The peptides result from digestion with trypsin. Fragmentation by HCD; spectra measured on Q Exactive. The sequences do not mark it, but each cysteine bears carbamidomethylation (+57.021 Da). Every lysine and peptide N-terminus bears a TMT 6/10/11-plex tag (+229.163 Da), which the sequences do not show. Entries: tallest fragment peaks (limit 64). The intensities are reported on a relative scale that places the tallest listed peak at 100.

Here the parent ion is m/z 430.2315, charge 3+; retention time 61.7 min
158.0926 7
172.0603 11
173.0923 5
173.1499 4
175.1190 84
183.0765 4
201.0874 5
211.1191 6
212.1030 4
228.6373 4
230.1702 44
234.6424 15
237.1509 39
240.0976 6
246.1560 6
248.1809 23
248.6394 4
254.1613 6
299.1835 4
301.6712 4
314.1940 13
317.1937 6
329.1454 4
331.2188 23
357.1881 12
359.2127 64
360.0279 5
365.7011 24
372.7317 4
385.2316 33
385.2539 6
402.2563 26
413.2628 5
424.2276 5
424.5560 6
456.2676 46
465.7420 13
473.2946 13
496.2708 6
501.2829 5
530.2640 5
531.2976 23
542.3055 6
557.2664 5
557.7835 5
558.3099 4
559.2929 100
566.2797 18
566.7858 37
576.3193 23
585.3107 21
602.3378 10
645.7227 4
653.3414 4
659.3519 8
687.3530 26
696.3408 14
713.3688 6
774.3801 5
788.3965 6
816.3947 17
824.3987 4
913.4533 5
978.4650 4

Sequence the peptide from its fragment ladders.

The precursor appears at m/z 430.2315 with charge 3+; its neutral mass is 1287.673 Da.

y series | from C-terminus | start H2O + H+ (19.018):
y1 175.1190: +156.1012 = R
y2 331.2188: +156.0998 = R
y3 402.2563: +71.0375 = A
y4 473.2946: +71.0383 = A
y5 602.3378: +129.0432 = E
Going from the last y ion to the whole peptide (MH+): 686.34 = a gap that this step does not resolve

b series, N-terminal end first, starting from the mass of a proton (1.007):
b1 359.2127: +358.2054 = E with the terminal +229.16
b3 559.2929: +200.0802 = possibly A + E
b4 687.3530: +128.0601 = Q
b5 816.3947: +129.0417 = E

Putting the steps together: E<gap 200.0802>QEAARR. This is not a full sequence.

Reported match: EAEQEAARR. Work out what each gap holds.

The gap of 200.0802 is AE, calculated 200.080.
The whole peptide comes to 1287.673 Da, against 1287.673 measured.

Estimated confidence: high
Annotated peaks: 175.12 is y1, 331.22 is y2, 402.26 is y3, 473.29 is y4, 237.15 is y4²⁺, 602.34 is y5, 301.67 is y5²⁺, 365.70 is y6²⁺, 465.74 is y8²⁺, 359.21 is b1, 559.29 is b3, 687.35 is b4, 816.39 is b5, 557.78 is b8²⁺, 158.09 is y1-NH3, 314.19 is y2-NH3, 385.23 is y3-NH3, 456.27 is y4-NH3, 228.64 is y4-NH3²⁺, 585.31 is y5-NH3, 713.37 is y6-NH3, 357.19 is y6-NH3²⁺, 913.45 is y8-NH3, 531.30 is a3, 659.35 is a4, 788.40 is a5, 424.23 is precursor-H2O³⁺, 424.56 is precursor-NH3³⁺, 173.09 is internal AE-CO, 183.08 is internal AE-H2O, 201.09 is internal AE, 299.18 is internal AAR, 329.15 is internal AEQ, 230.17 is intact tag